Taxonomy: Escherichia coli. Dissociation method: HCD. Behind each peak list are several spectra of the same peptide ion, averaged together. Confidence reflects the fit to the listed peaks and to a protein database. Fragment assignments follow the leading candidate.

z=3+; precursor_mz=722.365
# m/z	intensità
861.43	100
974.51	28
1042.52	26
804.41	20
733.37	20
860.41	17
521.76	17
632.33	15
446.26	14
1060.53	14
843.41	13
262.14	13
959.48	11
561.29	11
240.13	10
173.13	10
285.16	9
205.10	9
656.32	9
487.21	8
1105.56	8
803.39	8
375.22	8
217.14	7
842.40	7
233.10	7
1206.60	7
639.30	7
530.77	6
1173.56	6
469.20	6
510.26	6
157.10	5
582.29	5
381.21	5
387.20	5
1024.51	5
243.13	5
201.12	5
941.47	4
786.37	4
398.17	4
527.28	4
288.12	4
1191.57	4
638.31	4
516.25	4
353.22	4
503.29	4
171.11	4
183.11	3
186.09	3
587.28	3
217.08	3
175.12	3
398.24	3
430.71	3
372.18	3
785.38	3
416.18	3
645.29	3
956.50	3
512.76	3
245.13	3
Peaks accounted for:
  262.14 y2 +DK
  375.22 y3 +I
  446.26 y4 +A
  561.29 y5 +D
  632.33 y6 +A
  733.37 y7 +T
  804.41 y8 +A
  861.43 y9 +G
  974.51 y10 +I
  1105.56 y11 +M
  1206.60 y12 +T
  186.09 b2 +QG
  285.16 b3 +V
  398.24 b4 +L
  527.28 b5 +E
  656.32 b6 +E
  803.39 b7 +F
  860.41 b8 +G
  959.48 b9 +V
  1060.53 b10 +T
  1191.57 b11 +M
  956.50 y10-H2O
  381.21 b4-NH3
  510.26 b5-NH3
  638.31 b6-H2O
  639.30 b6-NH3
  785.38 b7-H2O
  786.37 b7-NH3
  842.40 b8-H2O
  941.47 b9-H2O
  1042.52 b10-H2O
  1173.56 b11-H2O
  157.10 int GV
  171.11 int IG
  173.13 int VT-CO
  183.11 int VT-H2O
  201.12 int VT
  205.10 int FG
  217.14 int MI-CO
  233.10 int TM
  243.13 int LE
  245.13 int MI
  288.12 int TAD
  372.18 int LEE
Potential peptides:
1. QGVLEEFGVTMIGATADAIDK: near certain, 99%
Calculated mass: 2164.0722 Da | From protein: Carbamoyl phosphate synthase large chain (carB, P00968) | Species: Escherichia coli | Residues the ladder does not order: Q1-G2, D20-K21